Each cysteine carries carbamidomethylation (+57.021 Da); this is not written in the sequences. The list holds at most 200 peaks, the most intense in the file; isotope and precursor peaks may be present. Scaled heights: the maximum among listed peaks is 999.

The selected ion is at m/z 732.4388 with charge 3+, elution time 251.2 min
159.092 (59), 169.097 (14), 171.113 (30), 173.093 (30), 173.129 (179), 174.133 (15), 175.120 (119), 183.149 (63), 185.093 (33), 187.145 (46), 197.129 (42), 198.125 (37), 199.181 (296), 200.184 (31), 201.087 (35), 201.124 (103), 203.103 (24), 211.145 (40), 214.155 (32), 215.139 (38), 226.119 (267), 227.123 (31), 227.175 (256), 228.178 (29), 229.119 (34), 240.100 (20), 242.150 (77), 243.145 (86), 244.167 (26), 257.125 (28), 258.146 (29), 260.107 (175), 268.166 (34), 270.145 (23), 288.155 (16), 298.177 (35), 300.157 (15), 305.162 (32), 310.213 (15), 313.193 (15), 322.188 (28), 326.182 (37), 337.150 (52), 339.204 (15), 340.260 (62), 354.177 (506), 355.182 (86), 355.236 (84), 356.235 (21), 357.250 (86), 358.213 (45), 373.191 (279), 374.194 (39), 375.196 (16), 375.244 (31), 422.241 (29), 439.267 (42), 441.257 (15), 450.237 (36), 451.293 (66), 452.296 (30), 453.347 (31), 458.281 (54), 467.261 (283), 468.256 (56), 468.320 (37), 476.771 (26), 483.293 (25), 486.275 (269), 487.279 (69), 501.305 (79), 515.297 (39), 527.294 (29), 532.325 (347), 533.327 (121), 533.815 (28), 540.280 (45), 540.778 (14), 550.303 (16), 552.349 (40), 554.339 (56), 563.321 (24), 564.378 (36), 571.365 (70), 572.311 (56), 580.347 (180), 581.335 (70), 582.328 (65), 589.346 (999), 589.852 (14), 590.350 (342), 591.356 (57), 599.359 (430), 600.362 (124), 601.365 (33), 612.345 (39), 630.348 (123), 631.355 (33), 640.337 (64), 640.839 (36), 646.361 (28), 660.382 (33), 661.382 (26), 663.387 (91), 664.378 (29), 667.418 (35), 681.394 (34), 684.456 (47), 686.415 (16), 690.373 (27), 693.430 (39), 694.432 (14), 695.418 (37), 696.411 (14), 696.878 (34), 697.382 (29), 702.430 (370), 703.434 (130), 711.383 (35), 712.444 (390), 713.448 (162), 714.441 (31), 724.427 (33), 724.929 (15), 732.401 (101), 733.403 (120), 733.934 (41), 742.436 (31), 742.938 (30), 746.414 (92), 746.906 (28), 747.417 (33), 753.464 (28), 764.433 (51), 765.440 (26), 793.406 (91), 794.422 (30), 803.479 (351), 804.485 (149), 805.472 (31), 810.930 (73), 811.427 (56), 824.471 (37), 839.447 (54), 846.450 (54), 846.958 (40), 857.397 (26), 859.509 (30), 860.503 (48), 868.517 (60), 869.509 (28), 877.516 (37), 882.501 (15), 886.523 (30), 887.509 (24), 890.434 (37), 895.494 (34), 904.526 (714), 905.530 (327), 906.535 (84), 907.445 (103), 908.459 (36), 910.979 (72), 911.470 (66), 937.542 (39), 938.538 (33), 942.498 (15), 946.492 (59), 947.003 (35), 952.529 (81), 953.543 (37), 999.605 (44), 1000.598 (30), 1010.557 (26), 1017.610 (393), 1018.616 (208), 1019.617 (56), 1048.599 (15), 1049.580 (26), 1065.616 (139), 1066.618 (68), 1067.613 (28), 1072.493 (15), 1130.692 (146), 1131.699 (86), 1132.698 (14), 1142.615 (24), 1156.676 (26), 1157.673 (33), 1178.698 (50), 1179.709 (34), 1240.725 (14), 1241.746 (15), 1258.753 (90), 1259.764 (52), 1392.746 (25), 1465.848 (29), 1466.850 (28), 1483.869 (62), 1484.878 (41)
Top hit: LIMQLIPQQLLTTLGPLFR
Confidence: 99%
Elemental formula: C103H175N25O25S; Monoisotopic mass: 2194.2912 Da; Residues whose order the peaks leave open: P7-Q8, P16-L17
Annotated peaks: 171.113 (internal LG); 175.120 (y1); 183.149 (internal IP-CO); 185.093 (internal TT-H2O); 187.145 (internal LT-CO); 197.129 (internal LT-H2O); 198.125 (internal PQ-CO); 199.181 (a2); 200.184 (a2 13C); 203.103 (internal TT); 211.145 (internal IP); 214.155 (internal QL-CO); 215.139 (internal LT); 226.119 (internal PQ); 227.123 (internal PQ 13C); 227.175 (b2); 228.178 (b2 13C); 242.150 (internal QL); 257.125 (internal QQ); 260.107 (internal MQ); 268.166 (internal LGP); 305.162 (y2-NH3); 322.188 (y2); 339.204 (internal IPQ); 354.177 (internal PQQ); 355.182 (internal PQQ 13C); 355.236 (internal QLI); 358.213 (b3); 373.191 (internal IMQ); 374.194 (internal IMQ 13C); 375.196 (internal IMQ 13C2); 458.281 (a4); 467.261 (internal IPQQ); 483.293 (internal QQLL); 486.275 (b4); 487.279 (b4 13C); 515.297 (y4-NH3); 532.325 (y4); 533.327 (y4 13C); 571.365 (a5); 580.347 (internal PQQLL); 582.328 (b5-NH3); 589.346 (y5); 590.350 (y5 13C); 591.356 (y5 13C2); 599.359 (b5); 600.362 (b5 13C); 601.365 (b5 13C2); 681.394 (internal PQQLLT); 695.418 (b6-NH3); 702.430 (y6); 703.434 (y6 13C); 712.444 (b6); 713.448 (b6 13C); 742.436 (y13++); 742.938 (y13++ 13C); 803.479 (y7); 804.485 (y7 13C); 886.523 (y8-H2O); 904.526 (y8); 905.530 (y8 13C); 906.535 (y8 13C2); 999.605 (y9-H2O); 1017.610 (y9); 1018.616 (y9 13C); 1019.617 (y9 13C2); 1065.616 (b9); 1066.618 (b9 13C); 1067.613 (b9 13C2); 1130.692 (y10); 1131.699 (y10 13C); 1132.698 (y10 13C2); 1178.698 (b10); 1179.709 (b10 13C); 1258.753 (y11); 1259.764 (y11 13C); 1465.848 (y13-H2O); 1466.850 (y13-H2O 13C); 1483.869 (y13); 1484.878 (y13 13C)

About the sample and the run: Source species: Homo sapiens. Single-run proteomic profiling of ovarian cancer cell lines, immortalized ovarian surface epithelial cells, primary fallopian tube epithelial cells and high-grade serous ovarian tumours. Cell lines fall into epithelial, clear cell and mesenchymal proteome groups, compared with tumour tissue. Recorded for this sample: material: high-grade serous ovarian tumour tissue; clinical group: high-grade serous ovarian cancer. Proteins were subjected to digestion with trypsin. Fragmented by HCD.